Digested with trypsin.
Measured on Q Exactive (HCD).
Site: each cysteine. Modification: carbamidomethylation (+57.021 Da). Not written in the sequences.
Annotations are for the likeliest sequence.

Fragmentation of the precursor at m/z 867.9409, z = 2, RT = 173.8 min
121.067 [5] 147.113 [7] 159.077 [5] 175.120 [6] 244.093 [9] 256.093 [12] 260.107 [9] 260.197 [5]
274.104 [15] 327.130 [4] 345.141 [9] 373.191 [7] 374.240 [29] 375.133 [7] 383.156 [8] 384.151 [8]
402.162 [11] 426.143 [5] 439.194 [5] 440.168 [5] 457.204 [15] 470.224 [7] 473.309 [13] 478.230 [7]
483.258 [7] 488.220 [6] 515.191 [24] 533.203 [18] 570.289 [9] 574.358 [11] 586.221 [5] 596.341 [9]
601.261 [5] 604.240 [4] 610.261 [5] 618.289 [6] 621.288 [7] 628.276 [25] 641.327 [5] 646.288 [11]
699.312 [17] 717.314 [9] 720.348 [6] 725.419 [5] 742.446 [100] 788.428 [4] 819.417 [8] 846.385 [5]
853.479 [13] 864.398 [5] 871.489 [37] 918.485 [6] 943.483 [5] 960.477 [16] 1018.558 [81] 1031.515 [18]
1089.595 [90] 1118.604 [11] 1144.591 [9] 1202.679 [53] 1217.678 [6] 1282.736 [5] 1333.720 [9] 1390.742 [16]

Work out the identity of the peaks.
147.113 → y(1)
159.077 → b(2)
244.093 → internal DAG
256.093 → b(3)-H2O
260.107 → internal AGM
260.197 → y(2)
274.104 → b(3)
327.130 → b(4)-H2O
345.141 → b(4)
373.191 → internal AGML
374.240 → y(3)
375.133 → internal DAGM
384.151 → b(5)-H2O
402.162 → b(5)
473.309 → y(4)
483.258 → internal PATVN
515.191 → b(6)-H2O
533.203 → b(6)
574.358 → y(5)
596.341 → internal PATVNI
618.289 → a(7)
628.276 → b(7)-H2O
646.288 → b(7)
699.312 → b(8)-H2O
725.419 → y(7)-NH3
742.446 → y(7)
846.385 → b(9)-H2O
853.479 → y(8)-H2O
864.398 → b(9)
871.489 → y(8)
1018.558 → y(9)
1089.595 → y(10)
1202.679 → y(11)
1333.720 → y(12)
1390.742 → y(13)

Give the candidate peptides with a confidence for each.
GTDAGMLAFEPATVNIK (high)

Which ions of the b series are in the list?
b2, b3, b4, b5, b6, b7 and b9.

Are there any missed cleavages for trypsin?
It has none.

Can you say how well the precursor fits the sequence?
The calculated m/z equals 867.9402; accordingly, the error equals +0.8 ppm.

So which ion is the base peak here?
Peak at m/z 742.446, assigned y(7): the last 7 residues (PATVNIK), charge 1+.